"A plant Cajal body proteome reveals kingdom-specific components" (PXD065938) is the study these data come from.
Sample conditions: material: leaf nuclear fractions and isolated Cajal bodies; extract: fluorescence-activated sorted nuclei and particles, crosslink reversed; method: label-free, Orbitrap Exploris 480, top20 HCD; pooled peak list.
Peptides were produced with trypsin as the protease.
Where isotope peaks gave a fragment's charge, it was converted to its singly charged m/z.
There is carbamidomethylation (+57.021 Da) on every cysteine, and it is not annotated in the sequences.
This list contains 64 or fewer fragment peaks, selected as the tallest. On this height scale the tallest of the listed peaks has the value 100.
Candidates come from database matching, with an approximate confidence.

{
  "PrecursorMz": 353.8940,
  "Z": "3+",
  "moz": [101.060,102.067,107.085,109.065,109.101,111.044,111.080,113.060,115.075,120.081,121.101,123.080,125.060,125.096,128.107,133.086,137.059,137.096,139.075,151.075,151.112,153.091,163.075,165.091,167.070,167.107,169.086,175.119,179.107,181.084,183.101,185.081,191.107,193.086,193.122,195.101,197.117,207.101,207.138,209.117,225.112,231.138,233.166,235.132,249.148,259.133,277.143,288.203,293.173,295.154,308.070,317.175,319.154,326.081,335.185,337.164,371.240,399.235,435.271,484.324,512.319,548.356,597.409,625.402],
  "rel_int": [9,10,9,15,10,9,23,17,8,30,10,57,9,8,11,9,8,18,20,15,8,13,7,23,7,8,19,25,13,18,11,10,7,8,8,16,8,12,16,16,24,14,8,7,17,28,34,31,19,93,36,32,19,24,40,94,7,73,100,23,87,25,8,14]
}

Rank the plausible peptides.
RLELLFLR (confidence 0.99)

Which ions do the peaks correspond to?
- 120.081: imm(F)
- 175.119: y1
- 288.203: y2
- 371.240: a3
- 399.235: b3
- 435.271: y3
- 484.324: a4
- 512.319: b4
- 548.356: y4
- 597.409: a5
- 625.402: b5

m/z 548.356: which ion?
m/z 548.356 is y4: the last 4 residues (LFLR), charge 1+.

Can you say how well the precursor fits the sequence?
Error in ppm: +0.1 (calculated m/z 353.8940).

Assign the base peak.
The annotation at m/z 435.271 is y3, which stands for the last 3 residues (FLR), charge 1+.